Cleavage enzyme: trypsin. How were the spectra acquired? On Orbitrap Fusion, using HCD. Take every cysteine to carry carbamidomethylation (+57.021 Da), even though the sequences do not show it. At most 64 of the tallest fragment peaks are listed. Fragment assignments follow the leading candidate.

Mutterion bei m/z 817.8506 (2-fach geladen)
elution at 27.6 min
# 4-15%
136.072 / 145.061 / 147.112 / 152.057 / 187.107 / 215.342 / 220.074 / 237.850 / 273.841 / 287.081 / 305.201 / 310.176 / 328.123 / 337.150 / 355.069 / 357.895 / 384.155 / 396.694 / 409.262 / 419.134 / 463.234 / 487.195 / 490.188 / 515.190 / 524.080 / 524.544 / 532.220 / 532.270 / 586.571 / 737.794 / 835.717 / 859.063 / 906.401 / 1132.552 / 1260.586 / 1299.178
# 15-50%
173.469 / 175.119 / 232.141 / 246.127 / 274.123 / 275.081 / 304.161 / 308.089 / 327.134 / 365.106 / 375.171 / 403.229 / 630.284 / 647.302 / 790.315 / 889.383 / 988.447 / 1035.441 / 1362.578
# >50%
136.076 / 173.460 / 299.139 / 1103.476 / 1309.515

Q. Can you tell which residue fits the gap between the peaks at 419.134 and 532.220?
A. Difference 113.086, in line with leucine or isoleucine (L/I) (residue mass 113.084).

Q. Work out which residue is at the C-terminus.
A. R = arginine.

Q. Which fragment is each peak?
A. 145.061 [b2+], 175.119 [y1+], 232.141 [y2+], 287.081 [b3-H2O+], 419.134 [b4+], 515.190 [b5-NH3+], 532.220 [b5+], 630.284 [y6+], 790.315 [y7+], 889.383 [y8+], 988.447 [y9+], 1103.476 [y10+]

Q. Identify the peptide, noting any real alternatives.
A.
  GSCNIDVVCPEGDGR	99%

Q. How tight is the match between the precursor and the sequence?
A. The mass error is +2.6 ppm, as the calculated m/z is 817.8485.

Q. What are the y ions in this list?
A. y1, y2, y6, y7, y8, y9 and y10.